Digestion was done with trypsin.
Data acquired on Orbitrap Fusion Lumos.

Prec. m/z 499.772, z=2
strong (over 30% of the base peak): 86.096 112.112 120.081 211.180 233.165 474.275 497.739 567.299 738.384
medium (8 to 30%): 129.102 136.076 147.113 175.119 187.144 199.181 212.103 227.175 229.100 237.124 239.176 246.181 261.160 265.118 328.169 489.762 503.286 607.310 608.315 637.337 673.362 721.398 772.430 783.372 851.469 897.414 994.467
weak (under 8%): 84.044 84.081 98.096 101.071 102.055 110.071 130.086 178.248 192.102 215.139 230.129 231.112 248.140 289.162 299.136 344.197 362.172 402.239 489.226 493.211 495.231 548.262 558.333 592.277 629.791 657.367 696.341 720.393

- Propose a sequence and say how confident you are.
  FITYPMVK
Estimated confidence: firm
Could also be: none in contention

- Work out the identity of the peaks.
  y1: 147.113
y2: 246.181
y4: 474.275
y5: 637.337
y6: 738.384
y7: 851.469
b2: 261.160
y1-H2O: 129.102
y1-NH3: 130.086
b3-H2O: 344.197
a2: 233.165
internal IT-CO: 187.144
internal IT: 215.139
internal PM: 229.100
internal TY-CO: 237.124
internal TY: 265.118
internal PMV: 328.169
internal TYP: 362.172
internal TYPM: 493.211
K-NH3 immonium: 84.081
L/I immonium: 86.096
F immonium: 120.081
Y immonium: 136.076

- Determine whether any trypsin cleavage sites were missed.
  Missed cleavages: none.